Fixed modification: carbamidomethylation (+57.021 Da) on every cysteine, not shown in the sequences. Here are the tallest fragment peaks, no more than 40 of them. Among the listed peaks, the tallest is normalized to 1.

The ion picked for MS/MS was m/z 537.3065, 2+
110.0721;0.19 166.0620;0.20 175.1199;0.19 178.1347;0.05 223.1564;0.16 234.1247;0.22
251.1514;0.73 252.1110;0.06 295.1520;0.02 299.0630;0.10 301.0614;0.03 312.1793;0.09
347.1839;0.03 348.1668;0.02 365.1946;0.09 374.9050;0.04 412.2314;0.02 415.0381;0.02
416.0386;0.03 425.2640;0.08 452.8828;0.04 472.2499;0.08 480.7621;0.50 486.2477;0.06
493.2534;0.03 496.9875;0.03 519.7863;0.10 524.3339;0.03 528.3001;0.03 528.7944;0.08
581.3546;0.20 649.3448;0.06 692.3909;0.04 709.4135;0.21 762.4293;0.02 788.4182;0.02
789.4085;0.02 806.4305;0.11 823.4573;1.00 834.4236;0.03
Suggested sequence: LHNQGVIHR
Confidence in the match: 0.99
Competing matches: none
Mods: none
Formula: C46H76N18O12
Precursor error: +8.8 ppm
Explained intensity: 80%
Bond coverage: 8 of 8
Protein: Serine/threonine-protein kinase PAK 5 (PAK5, Q9P286)
Residues: 559-567
Precursor neutral mass: 1072.598 Da
Order taken from the database: none
Annotated peaks: {"110.0721": "H immonium", "175.1199": "y1", "223.1564": "a2", "251.1514": "b2", "252.1110": "int. HN", "295.1520": "y2-NH3", "312.1793": "y2", "347.1839": "b3-H2O", "348.1668": "b3-NH3", "365.1946": "b3", "412.2314": "y7++", "425.2640": "y3", "472.2499": "y8-NH3++", "480.7621": "y8++", "493.2534": "b4", "524.3339": "y4", "528.3001": "prec-H2O++", "528.7944": "prec-NH3++", "581.3546": "y5", "649.3448": "b6", "692.3909": "y6-NH3", "709.4135": "y6", "762.4293": "b7", "806.4305": "y7-NH3", "823.4573": "y7"}

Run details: The sample was obtained from Homo sapiens. These are HCD spectra.